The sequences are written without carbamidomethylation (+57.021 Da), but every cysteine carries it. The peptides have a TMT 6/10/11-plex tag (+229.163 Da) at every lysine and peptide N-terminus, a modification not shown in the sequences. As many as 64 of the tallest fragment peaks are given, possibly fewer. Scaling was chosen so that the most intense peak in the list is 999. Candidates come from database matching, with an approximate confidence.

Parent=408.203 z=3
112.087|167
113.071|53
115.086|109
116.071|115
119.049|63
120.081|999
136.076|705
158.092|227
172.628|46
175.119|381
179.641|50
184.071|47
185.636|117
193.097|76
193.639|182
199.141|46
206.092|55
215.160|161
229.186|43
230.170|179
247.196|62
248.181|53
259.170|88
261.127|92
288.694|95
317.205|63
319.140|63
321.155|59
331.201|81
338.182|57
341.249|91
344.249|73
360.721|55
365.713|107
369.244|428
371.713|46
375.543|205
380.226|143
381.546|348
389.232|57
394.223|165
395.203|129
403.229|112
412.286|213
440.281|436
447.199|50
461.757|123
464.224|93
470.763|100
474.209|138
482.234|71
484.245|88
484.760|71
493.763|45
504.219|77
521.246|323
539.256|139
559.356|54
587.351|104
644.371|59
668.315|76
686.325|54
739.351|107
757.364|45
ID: RAFGS(+79.97)GYR, probability 0.99
Modified residues: phosphorylation on S5 | Chemical formula: C48[13C]4H81N15[15N]O16P | Share of listed intensity explained: 55% | Protein: Eukaryotic translation initiation factor 4B (EIF4B, P23588) | Residues whose order the peaks leave open: A2-G4
Peaks accounted for:
ion	m/z
immonium F	120.081
immonium Y	136.076
b2-NH3	440.281
y1	175.119
y5-H3PO4	521.246
y1-NH3	158.092
prec-H3PO4+++	375.543
b1++	193.639
tag ion	230.170
immonium R-NH3	112.087
b6-H3PO4++	394.223
y3	395.203
y7-H3PO4	739.351
b5-H3PO4++	365.713
b3-NH3	587.351
y4-H3PO4	464.224
y5-H3PO4++	261.127
b4++	331.201
y6-H3PO4	668.315
b4-NH3	644.371
y2-NH3	321.155
y2	338.182

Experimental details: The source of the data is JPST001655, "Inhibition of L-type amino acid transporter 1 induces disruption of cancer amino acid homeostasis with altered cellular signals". Material from Homo sapiens was analysed. Sample conditions: material: biliary tract cancer cells; strain: KKU-100; time: 30 min; extract: Fe(III)-IMAC phosphopeptide enrichment. Digest: trypsin. What were the spectra measured on? Q Exactive.